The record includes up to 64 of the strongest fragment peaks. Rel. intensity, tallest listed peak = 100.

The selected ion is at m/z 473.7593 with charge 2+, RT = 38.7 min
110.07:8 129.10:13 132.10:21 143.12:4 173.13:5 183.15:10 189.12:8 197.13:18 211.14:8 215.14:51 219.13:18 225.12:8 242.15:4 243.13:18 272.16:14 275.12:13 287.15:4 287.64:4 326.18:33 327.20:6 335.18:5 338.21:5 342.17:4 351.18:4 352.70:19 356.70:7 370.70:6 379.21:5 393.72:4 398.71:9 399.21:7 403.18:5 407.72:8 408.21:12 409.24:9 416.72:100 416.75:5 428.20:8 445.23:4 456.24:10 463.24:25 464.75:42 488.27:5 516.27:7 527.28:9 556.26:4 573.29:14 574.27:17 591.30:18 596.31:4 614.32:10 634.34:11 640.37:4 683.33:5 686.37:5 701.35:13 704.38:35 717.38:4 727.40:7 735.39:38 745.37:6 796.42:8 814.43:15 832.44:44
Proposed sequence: ELLQHHGL, probability 99%
Mods: none; Formula: C42H67N13O12; Matched intensity: 45%; Cleavages seen: 7 of 7; Organism: Homo sapiens; Observed mass: 945.504 Da
Peak labels: {"215.14": "a(2)", "464.75": "precursor-H2O^2", "704.38": "y(6)", "326.18": "y(3)", "463.24": "y(4)", "132.10": "y(1)", "352.70": "y(6)^2", "591.30": "y(5)", "243.13": "b(2)", "574.27": "y(5)-NH3", "275.12": "internal HH", "408.21": "b(7)^2", "409.24": "y(7)^2", "225.12": "b(2)-H2O", "110.07": "immonium H", "189.12": "y(2)", "516.27": "internal LQHH", "399.21": "b(7)-H2O^2", "370.70": "b(6)-H2O^2", "379.21": "internal LQH", "338.21": "b(3)-H2O", "403.18": "internal QHH", "242.15": "internal LQ", "287.64": "y(5)-NH3^2", "445.23": "y(4)-H2O"}

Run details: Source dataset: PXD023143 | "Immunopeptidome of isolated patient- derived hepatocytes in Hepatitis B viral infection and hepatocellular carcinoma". The sample originates from Homo sapiens. HLA-I immunoprecipitation from isolated hepatocytes; peptides eluted with 0.15% TFA, 10 kDa filtered, C18/HLB desalted; nanoLC (50 cm C18, 2 h gradient) on Orbitrap Fusion Lumos, positive mode, DDA with HCD fragmentation. Sample details: extract: HLA-I bound peptides (immunoprecipitation). Protease digestion: not performed. Spectra were recorded on Orbitrap Fusion Lumos using HCD fragmentation.